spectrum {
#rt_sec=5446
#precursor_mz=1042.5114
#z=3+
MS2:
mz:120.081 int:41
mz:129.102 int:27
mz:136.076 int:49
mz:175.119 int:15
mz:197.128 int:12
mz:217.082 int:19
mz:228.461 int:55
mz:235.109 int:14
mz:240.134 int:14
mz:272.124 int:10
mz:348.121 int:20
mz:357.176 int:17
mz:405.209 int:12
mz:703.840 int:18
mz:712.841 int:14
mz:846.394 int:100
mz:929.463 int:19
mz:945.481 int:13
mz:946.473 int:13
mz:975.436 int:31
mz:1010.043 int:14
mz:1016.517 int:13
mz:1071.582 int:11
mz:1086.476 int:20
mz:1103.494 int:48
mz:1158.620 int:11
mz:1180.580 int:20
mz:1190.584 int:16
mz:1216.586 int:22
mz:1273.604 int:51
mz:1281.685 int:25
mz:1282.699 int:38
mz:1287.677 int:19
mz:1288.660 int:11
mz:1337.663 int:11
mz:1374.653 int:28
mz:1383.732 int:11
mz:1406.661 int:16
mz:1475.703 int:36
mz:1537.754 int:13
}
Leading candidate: SEMIEKPLFDFSLITTGIQEPQTDETR
ID confidence: high, 99%
PTMs: none
Chemical formula: C137H217N33O48S
Error: -4.8 ppm
Backbone bonds with an ion: 15 of 26
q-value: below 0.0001
Protein match: Zinc finger protein 106 (ZNF106, Q9H2Y7)
Residues: 372-398
Protein's organism: Homo sapiens
Measured neutral mass: 3124.512 Da
Order taken from the database: S1-E2, I4-D10, P21-D24, E25-T26
Fragment matches: F immonium = 120.08 | y1 = 175.12 | b2 = 217.08 | int FS = 235.11 | b3 = 348.12 | y3 = 405.21 | b12-18(2+) = 703.84 | b12(2+) = 712.84 | y7 = 846.39 | b17-18(2+) = 946.47 | y8 = 975.44 | y9-17 = 1086.48 | y9 = 1103.49 | b21-17(2+) = 1180.58 | b10 = 1190.58 | y10 = 1216.59 | y11 = 1273.60 | b11 = 1337.66 | y12 = 1374.65 | b12-18 = 1406.66 | y13 = 1475.70 | b13 = 1537.75

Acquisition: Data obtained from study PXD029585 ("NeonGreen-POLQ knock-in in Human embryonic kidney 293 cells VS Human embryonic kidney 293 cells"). The biological source of the sample is Homo sapiens. Sample details: strain: HEK-293T; material: nuclear extract; extract: mNeonGreen-Trap immunoprecipitation. Proteolysis was carried out with trypsin. The instrument in this experiment was Orbitrap Exploris 480; ions were fragmented by HCD.